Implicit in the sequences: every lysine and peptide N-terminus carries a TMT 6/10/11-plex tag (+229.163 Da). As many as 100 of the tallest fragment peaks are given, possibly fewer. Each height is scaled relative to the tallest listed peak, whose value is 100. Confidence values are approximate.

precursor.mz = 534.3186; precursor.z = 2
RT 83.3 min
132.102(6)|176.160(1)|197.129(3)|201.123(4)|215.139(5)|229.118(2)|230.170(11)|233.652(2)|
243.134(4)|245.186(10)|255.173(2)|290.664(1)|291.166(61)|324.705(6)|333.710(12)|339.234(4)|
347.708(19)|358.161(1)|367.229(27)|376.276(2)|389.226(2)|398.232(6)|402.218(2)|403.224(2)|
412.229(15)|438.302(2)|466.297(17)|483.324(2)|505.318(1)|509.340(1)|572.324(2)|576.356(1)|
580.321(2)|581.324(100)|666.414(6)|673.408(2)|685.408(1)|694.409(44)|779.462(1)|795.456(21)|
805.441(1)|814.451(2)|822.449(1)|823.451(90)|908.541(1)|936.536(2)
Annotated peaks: 132.102 = y1 +L | 245.186 = y2 +I | 367.229 = b1 +H | 466.297 = b2 +V | 581.324 = b3 +D | 694.409 = b4 +L | 347.708 = b4^2 | 823.451 = b5 +E | 412.229 = b5^2 | 936.536 = b6 +I | 805.441 = b5-18 | 403.224 = b5-18^2 | 339.234 = a1 | 438.302 = a2 | 666.414 = a4 | 795.456 = a5 | 908.541 = a6 | 201.123 = internal-DL-28 | 215.139 = internal-LE-28 | 229.118 = internal-DL | 243.134 = internal-LE | 358.161 = internal-DLE | 230.170 = intact tag
Leading candidate: HVDLEIL 99%
Mods: only the fixed ones | Elemental formula: C46[13C]4H83N10[15N]O14 | Theoretical neutral mass: 1066.6226 Da | Mass error: +0.1 ppm | Share of listed intensity explained: 77% | Bond coverage: 6 of 6 | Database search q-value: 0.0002 | Protein match: Proton-coupled zinc antiporter SLC30A9, mitochondrial (ZnT49B, A1Z935) | Position in protein: 654-660 | Order not shown by the fragments: none

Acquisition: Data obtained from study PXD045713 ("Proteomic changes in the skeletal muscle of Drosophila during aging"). organism=Drosophila melanogaster. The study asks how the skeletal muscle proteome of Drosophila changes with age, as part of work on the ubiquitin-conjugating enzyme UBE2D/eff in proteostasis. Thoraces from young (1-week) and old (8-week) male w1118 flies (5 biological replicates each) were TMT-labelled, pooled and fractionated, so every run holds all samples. Conditions of this sample: run type: fraction series; strain: w1118; material: thorax (skeletal muscle), male; mixed conditions: age 1 week and 8 weeks; fraction: 12. Protease: trypsin. Recorded with HCD fragmentation (instrument: Orbitrap Fusion).